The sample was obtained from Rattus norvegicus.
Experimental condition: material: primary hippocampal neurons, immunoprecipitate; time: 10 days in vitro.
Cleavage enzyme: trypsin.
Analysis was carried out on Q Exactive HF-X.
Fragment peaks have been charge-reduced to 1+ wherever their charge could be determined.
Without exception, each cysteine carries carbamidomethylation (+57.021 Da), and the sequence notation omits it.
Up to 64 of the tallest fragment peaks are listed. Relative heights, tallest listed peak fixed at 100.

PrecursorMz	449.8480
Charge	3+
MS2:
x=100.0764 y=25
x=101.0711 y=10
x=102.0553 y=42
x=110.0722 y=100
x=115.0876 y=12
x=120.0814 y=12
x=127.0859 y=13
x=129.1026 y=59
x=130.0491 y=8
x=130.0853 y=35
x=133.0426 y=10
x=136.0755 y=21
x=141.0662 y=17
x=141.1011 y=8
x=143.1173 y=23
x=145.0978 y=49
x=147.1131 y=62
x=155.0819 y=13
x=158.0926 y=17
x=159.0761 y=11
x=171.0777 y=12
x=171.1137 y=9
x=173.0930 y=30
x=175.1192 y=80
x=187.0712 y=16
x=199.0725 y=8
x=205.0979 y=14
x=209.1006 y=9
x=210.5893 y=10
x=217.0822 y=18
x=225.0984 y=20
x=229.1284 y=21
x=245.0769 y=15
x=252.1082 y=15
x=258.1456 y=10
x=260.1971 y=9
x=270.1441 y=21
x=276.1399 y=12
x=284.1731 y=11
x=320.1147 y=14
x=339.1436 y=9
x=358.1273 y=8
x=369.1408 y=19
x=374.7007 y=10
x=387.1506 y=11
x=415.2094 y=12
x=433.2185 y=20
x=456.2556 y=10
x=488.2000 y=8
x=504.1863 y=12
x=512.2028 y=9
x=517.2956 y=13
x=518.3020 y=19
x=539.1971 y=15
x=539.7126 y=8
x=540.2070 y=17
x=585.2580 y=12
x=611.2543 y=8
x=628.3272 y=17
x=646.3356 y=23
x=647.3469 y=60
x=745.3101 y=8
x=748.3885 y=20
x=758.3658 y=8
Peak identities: no assignments
First choice: unassigned
Precursor neutral mass: 1346.522 Da